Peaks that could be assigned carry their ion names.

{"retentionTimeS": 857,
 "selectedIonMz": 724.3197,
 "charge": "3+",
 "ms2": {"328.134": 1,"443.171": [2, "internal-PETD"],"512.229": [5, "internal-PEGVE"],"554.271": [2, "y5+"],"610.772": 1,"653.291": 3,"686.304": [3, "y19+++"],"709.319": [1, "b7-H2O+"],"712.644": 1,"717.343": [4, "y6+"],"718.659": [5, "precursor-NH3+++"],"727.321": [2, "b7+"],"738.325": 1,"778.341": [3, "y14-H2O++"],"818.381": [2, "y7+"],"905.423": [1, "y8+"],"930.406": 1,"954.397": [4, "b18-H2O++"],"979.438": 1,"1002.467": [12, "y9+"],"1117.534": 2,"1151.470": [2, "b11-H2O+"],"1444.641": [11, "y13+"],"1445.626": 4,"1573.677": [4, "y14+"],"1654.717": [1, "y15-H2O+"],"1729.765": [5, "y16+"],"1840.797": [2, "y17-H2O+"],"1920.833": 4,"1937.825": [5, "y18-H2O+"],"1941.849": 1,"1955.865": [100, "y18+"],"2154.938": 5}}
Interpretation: NTPEGVEPETDPSTYNGHAR
Confidence: 90%
Molecular formula: C90H135N27O36
Monoisotopic mass: 2169.9563 Da
Error: -8.8 ppm
Share of listed intensity explained: 87%
Measured neutral mass: 2169.937 Da
Order not fixed by the main ion series: P3-E4, G5-V6, P8-D11, N16-R20

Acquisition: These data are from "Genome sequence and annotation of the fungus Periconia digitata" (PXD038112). Species: Periconia digitata. Sample details: strain: Y3 (CNCM I-4278); material: mycelium. The proteins were cleaved with trypsin. Recorded on timsTOF Pro.